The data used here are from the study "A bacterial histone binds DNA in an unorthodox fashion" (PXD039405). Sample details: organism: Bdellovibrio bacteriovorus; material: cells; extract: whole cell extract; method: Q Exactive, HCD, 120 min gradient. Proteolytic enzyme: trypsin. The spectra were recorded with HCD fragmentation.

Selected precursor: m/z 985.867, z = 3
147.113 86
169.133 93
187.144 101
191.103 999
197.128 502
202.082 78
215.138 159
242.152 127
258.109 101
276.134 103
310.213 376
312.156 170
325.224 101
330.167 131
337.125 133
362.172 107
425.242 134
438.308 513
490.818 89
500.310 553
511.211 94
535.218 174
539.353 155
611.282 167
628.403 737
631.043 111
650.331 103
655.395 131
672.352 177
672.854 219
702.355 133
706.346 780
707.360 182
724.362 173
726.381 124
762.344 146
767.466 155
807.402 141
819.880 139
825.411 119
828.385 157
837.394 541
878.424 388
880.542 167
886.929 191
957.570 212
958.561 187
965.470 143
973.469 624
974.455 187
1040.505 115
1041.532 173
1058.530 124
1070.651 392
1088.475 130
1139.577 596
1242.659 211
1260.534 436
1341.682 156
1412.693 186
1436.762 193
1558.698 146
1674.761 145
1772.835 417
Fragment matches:
* 191.10 = y2 +TA
* 500.31 = y5 +PVI
* 628.40 = y6 +K
* 957.57 = y9 +DTI
* 1070.65 = y10 +L
* 215.14 = b2 +LT
* 330.17 = b3 +D
* 611.28 = b6 +SHG
* 724.36 = b7 +L
* 825.41 = b8 +T
* 1040.51 = b11 +GTG
* 1139.58 = b12 +V
* 706.35 = b15^2 +SNA
* 837.39 = b17^2 +FD
* 1772.84 = b18 +V
* 886.93 = b18^2
* 197.13 = b2-H2O
* 312.16 = b3-H2O
* 807.40 = b8-H2O
* 965.47 = b10-H2O
* 828.39 = b17-H2O^2
* 878.42 = b18-NH3^2
* 187.14 = a2
* 202.08 = SN internal
* 310.21 = PVI internal
* 325.22 = KPV internal
* 362.17 = FDV internal
* 438.31 = IKPV internal
Proposed sequence: LTDSHGLTGTGVSNAFDVILDTIKPVITA (prob. 0.90)
Calculated monoisotopic mass: 2954.5601 Da
Matched intensity: 60%
Protein match: Putative hemagglutinin/hemolysin-related protein (Bd0209, Q6MR86)
Position in protein: 609-637
Organism: Bdellovibrio bacteriovorus
Measured neutral mass: 2954.579 Da
Specificity: one end was not made by the enzyme
Order not fixed by the main ion series: L1-T2, S4-G6, G9-G11, S13-A15, F16-D17, D21-I23, P25-I27, T28-A29